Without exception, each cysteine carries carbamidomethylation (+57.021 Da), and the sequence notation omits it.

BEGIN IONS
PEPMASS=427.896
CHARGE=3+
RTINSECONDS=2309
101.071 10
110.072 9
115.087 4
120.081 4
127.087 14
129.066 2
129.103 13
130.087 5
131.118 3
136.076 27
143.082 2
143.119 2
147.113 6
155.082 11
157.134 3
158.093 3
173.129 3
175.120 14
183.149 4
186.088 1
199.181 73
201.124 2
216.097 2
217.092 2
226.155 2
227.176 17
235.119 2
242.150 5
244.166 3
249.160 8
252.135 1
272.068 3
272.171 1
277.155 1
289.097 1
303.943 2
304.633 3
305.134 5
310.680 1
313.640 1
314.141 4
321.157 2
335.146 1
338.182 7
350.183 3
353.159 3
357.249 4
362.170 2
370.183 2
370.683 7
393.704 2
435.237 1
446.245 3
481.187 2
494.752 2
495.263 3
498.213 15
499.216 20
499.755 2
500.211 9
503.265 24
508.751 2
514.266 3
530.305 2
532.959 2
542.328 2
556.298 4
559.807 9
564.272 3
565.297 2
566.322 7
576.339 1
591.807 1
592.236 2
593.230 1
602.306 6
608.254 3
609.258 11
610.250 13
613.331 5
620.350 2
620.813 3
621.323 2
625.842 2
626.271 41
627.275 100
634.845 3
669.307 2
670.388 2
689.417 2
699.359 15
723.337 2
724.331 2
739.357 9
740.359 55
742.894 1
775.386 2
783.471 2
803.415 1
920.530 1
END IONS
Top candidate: YLNAATGRPYR (90%)
Chemical formula: C57H88N18O16; Monoisotopic mass: 1280.6626 Da; Share of listed intensity explained: 14%; Source protein: Protein FMC1 homolog (Fmc1, Q9CR13); Protein's organism: Mus musculus
Fragment ions: y1 (175.120), y2 (338.182), y3 (435.237), y8++ (446.245), y9++ (503.265), y10++ (559.807), b2 (277.155), y1-NH3 (158.093), y2-NH3 (321.157), y7-NH3 (803.415), y9-NH3++ (494.752), a2 (249.160), imm. Y (136.076)
Probable co-eluting peptide: ILSQHPNHLQGQPIK [z=4] - y1 (147.113), b2 (227.176), y3 (357.249), y5 (542.328), y6 (670.388), y7 (783.471), y8 (920.530)

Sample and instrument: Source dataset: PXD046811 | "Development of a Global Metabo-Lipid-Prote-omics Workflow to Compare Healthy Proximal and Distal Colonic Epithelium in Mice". Origin (species): Mus musculus. Sample conditions: genotype: wild type; health: healthy. The peptides result from digestion with trypsin. Mass spectrometer: Q Exactive HF-X. Fragmentation method: HCD.